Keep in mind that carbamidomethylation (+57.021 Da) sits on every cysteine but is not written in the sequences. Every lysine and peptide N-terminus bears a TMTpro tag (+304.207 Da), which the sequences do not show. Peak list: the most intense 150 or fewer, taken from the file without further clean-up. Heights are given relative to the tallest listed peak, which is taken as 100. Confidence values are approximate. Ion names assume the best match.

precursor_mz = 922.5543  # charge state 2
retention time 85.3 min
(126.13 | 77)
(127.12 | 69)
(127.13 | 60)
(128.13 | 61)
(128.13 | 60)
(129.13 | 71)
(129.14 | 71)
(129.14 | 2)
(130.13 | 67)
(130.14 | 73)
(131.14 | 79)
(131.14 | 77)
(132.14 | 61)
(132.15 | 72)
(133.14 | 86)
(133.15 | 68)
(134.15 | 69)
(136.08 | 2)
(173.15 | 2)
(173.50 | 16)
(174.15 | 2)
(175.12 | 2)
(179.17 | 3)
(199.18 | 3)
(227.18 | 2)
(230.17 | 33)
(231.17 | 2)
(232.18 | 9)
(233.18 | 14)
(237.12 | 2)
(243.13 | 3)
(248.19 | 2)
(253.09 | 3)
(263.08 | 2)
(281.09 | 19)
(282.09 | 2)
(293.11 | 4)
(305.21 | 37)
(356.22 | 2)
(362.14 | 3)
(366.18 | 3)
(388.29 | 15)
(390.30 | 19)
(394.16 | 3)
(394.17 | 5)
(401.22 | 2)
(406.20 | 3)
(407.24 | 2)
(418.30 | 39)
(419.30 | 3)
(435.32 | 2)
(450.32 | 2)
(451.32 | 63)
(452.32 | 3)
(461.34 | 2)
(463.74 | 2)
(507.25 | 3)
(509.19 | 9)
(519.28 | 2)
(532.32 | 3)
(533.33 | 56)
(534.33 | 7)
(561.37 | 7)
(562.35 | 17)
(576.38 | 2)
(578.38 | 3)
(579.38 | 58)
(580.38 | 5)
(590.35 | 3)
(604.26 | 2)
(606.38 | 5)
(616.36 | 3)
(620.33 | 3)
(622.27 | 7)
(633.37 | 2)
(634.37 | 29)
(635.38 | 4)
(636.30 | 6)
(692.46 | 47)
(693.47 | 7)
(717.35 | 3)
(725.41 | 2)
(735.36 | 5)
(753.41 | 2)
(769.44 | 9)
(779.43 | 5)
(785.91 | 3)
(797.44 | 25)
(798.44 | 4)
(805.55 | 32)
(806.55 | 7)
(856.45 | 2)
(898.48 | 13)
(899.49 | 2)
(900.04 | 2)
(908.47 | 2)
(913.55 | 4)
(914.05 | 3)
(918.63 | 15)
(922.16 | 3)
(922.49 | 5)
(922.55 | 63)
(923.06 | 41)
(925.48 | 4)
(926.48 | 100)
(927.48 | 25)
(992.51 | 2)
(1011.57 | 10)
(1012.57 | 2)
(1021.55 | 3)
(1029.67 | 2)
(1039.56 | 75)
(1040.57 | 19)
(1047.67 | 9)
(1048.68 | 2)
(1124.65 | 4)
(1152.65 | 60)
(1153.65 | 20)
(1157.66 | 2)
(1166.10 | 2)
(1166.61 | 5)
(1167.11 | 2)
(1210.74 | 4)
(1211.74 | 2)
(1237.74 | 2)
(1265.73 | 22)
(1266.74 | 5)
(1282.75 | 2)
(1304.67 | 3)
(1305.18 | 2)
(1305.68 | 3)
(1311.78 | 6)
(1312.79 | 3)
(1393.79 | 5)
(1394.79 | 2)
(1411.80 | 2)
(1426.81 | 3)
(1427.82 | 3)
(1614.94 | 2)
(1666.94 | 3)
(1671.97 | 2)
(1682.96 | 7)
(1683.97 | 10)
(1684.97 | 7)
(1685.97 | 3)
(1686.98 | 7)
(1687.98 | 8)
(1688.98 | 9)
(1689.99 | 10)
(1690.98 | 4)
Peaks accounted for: y1 +K at 451.32, y2 +Q at 579.38, y3 +I at 692.46, y4 +L at 805.55, y5 +I at 918.63, y6 +E at 1047.67, y7 +Y at 1210.74, y8 +T at 1311.78, y9 +D at 1426.81, b1 +L at 418.30, b2 +D at 533.33, b3 +T at 634.37, b4 +Y at 797.44, b5 +E at 926.48, b6 +I at 1039.56, b7 +L at 1152.65, b8 +I at 1265.73, b9 +Q at 1393.79, y2-H2O at 561.37, y2-NH3 at 562.35, y6-H2O at 1029.67, b3-H2O at 616.36, b4-H2O at 779.43, b5-H2O at 908.47, b6-H2O at 1021.55, a1 at 390.30, a3 at 606.38, a4 at 769.44, a5 at 898.48, a6 at 1011.57, a7 at 1124.65, a8 at 1237.74, prec-H2O 2+ at 913.55, prec 2+ at 922.55, int(IL-CO) at 199.18, int(IL) at 227.18, int(EI) at 243.13, int(YE) at 293.11, int(EIL) at 356.22, int(TYE) at 394.16, int(YEI) at 406.20, int(TYEI) at 507.25, int(DTYE) at 509.19, int(YEIL) at 519.28, immonium Y at 136.08, tag ion at 305.21, reporter ion at 126.13, reporter ion at 127.12, reporter ion at 127.13, reporter ion at 128.13, reporter ion at 128.13, reporter ion at 129.13, reporter ion at 129.14, reporter ion at 129.14, reporter ion at 130.13, reporter ion at 130.14, reporter ion at 131.14, reporter ion at 131.14, reporter ion at 132.14, reporter ion at 132.15, reporter ion at 133.14, reporter ion at 133.15, reporter ion at 134.15, b1 isotope at 419.30, y1 isotope at 452.32, b2 isotope at 534.33, y2 isotope at 580.38, b3 isotope at 635.38, y3 isotope at 693.47, b4 isotope at 798.44, y4 isotope at 806.55, a5 isotope at 899.49, prec-H2O 2+ isotope at 914.05, prec 2+ isotope at 923.06, b5 isotope at 927.48, a6 isotope at 1012.57, b6 isotope at 1040.57, y6 isotope at 1048.68, b7 isotope at 1153.65, y7 isotope at 1211.74, b8 isotope at 1266.74, y8 isotope at 1312.79, b9 isotope at 1394.79, y9 isotope at 1427.82
Suggested sequence: LDTYEILIQK
Estimated confidence: 99%
PTMs: only the fixed ones
Elemental formula: C73[13C]14H144N14[15N]4O24
Matched intensity: 88%
Backbone bonds with an ion: 9 of 9
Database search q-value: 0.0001
From protein: Transferrin receptor protein 1 (Tfrc, Q99376)
Species: Rattus norvegicus
Measured neutral mass: 1843.094 Da

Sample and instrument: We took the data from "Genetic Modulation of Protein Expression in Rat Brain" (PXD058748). Sampled organism(s): Rattus norvegicus. Recorded for this sample: material: whole brain. The protease used was trypsin. Mass spectrometer: Orbitrap Fusion. Fragmentation method: HCD.